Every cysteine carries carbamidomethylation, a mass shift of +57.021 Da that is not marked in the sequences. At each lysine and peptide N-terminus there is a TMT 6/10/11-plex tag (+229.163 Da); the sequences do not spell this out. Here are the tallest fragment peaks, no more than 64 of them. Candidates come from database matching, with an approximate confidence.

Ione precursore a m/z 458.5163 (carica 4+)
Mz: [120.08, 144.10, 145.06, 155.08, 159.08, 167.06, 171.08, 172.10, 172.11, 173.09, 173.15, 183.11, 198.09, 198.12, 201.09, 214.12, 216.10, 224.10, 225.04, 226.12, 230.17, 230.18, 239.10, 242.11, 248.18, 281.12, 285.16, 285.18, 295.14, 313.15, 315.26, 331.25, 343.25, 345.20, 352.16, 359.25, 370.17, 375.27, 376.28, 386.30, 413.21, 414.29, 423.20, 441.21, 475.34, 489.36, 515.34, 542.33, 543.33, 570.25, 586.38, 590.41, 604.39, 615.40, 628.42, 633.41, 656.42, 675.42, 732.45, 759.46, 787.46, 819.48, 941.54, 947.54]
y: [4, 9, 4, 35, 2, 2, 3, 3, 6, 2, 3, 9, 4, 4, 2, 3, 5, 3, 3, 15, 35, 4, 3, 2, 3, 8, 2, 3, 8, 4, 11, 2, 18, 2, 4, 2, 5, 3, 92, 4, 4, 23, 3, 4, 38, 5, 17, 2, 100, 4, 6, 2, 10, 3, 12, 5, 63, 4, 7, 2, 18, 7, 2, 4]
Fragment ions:
543.33  b3
376.28  y1
656.42  b4
475.34  y2
230.17  cleaved tag
155.08  int(PG)
414.29  b2
343.25  b1
787.46  b5
515.34  a3
226.12  int(PGA)
628.42  a4
315.26  a1
604.39  y3
732.45  y5
819.48  y6
586.38  y3-H2O
216.10  int(GAS)
370.17  int(PGASG)
675.42  y4
947.54  y8
313.15  int(PGAS)
441.21  int(PGASGA)
198.09  int(GAS-H2O)
386.30  a2
145.06  int(SG)
201.09  int(AE)
759.46  a5
359.25  y1-NH3
173.09  int(AE-CO)
941.54  b7
159.08  int(AS)
Call: IAELMPGASGAEVK
How sure: secure
PTMs: only the fixed ones | Monoisotopic mass: 1830.0327 Da | Error: +1.9 ppm | Share of listed intensity explained: 82% | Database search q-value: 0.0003 | Protein match: 26S proteasome regulatory subunit 8 (PSMC5, P62195) | Protein positions: 347-360 | Protein's organism: Homo sapiens | Measured neutral mass: 1830.036 Da | Order taken from the database: none

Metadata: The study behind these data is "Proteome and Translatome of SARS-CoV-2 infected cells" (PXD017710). This sample is of Homo sapiens origin. The sample: run type: fraction series; material: cells; fraction: 5. For digestion, trypsin was used. The spectra come from Q Exactive HF, and fragmentation was by HCD.